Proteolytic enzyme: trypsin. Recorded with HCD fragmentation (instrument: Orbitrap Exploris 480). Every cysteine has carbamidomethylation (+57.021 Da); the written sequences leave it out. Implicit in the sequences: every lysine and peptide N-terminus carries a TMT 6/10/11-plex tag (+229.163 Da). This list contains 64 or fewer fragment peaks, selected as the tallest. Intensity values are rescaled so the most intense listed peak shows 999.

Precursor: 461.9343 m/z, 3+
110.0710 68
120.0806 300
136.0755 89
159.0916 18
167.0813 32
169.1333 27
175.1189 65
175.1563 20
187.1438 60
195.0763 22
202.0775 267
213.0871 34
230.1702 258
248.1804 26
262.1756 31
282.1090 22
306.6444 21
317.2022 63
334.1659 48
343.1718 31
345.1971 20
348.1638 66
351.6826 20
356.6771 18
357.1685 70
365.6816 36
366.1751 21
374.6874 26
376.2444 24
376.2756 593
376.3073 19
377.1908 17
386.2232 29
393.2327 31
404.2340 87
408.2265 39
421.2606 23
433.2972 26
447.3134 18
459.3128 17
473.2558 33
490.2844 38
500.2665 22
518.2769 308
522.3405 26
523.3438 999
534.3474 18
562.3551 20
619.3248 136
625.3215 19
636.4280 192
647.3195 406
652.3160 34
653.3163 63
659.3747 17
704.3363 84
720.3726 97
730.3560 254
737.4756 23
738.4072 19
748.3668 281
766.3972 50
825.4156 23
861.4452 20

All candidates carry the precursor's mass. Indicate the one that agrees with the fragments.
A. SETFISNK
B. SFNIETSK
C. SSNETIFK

The answer is C, SSNETIFK.

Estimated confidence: confident
Annotated peaks:
mz,ion
523.3438,y2
376.2756,y1
647.3195,b4
518.2769,b3
120.0806,F immonium
748.3668,b5
230.1702,tag ion
730.3560,b5-H2O
636.4280,y3
619.3248,a4
720.3726,a5
404.2340,b2
317.2022,b1
490.2844,a3
262.1756,y2^2+
386.2232,b2-H2O
737.4756,y4
500.2665,b3-H2O
861.4452,b6